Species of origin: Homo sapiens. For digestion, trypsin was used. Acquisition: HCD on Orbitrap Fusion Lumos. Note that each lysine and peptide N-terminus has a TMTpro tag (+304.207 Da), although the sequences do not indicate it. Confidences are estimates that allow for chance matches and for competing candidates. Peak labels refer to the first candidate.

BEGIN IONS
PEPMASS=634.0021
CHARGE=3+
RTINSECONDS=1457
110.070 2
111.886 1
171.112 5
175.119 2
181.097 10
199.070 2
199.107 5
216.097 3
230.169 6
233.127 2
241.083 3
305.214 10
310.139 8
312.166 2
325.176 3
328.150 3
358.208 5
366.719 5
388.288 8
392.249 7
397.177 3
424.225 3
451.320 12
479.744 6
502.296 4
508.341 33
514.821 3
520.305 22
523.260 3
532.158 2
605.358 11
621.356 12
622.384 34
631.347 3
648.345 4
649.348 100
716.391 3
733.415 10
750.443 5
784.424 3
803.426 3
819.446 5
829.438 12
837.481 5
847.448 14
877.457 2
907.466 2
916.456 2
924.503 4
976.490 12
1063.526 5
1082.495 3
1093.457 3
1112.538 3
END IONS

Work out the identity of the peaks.
  171.112 internal PT-CO
  181.097 internal PT-H2O
  199.107 internal PT
  216.097 internal SQ
  305.214 intact tag
  310.139 internal EPT-H2O
  328.150 internal EPT
  392.249 b1
  451.320 y1
  502.296 b2-H2O
  508.341 y2
  520.305 b2
  605.358 y3-NH3
  621.356 a3
  622.384 y3
  649.348 b3
  733.415 y4-NH3
  750.443 y4
  829.438 b5-H2O
  837.481 y5
  847.448 b5
  924.503 y6
  976.490 b6
  1063.526 b7

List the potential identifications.
1. SQEPTESSQNGK | 0.99